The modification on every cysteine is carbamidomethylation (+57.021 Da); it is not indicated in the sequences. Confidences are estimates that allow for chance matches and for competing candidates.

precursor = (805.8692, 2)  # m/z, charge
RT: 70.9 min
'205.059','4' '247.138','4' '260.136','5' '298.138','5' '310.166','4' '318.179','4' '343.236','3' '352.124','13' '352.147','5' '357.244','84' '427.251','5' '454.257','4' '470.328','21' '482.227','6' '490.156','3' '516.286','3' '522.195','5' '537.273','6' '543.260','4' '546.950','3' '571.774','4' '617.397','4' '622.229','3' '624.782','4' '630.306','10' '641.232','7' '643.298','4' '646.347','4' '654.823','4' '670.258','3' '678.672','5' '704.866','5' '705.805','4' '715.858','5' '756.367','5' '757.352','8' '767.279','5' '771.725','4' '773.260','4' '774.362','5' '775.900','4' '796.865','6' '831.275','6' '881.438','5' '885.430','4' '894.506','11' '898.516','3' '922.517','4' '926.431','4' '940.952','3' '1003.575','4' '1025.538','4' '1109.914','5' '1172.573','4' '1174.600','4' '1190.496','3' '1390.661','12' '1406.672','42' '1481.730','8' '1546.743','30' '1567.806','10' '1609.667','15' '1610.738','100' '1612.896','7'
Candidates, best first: {"GM[Oxidation]FSM[Oxidation]MNYFLPLK": 0.95}
Mods: oxidation on M2 and oxidation on M5 | Formula: C74H111N15O19S3 | Theoretical neutral mass: 1609.7343 Da | Share of listed intensity explained: 35% | Order not fixed by the main ion series: G1-M2, P11-K13
Fragment annotation:
357.244 → y3
470.328 → y4
617.397 → y5
894.506 → y7
1025.538 → y8
1172.573 → y9
630.306 → y10 2+
1406.672 → y11
831.275 → b7
522.195 → b5-CH4SO
767.279 → b7-CH4SO
1190.496 → b10-CH4SO
796.865 → parent-H2O 2+

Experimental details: The digestion used trypsin.